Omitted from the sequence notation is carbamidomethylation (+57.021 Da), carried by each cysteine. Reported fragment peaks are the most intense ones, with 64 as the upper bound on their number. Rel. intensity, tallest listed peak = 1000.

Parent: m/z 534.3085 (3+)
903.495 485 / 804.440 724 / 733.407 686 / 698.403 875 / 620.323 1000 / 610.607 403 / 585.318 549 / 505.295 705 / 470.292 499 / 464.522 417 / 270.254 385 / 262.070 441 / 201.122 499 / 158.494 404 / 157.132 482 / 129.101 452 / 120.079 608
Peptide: DIKDLIVALDIGTSK 90%
Modifications: none
Formula: C71H125N17O24
Error: -2.9 ppm
Matched intensity: 67%
Order not shown by the fragments: D1-L5, I11-K15
Peak labels:
903.495 485 = y9 / 804.440 724 = y8 / 733.407 686 = y7 / 698.403 875 = b6 / 620.323 1000 = y6 / 610.607 403 = ? / 585.318 549 = b5 / 505.295 705 = y5 / 470.292 499 = int IKDL / 464.522 417 = ? / 270.254 385 = ? / 262.070 441 = ? / 201.122 499 = a2 / 158.494 404 = ? / 157.132 482 = ? / 129.101 452 = y1-18 / 120.079 608 = ?

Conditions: Protease: trypsin. The peptide ions were fragmented by HCD; the mass spectrometer was Orbitrap Exploris 480.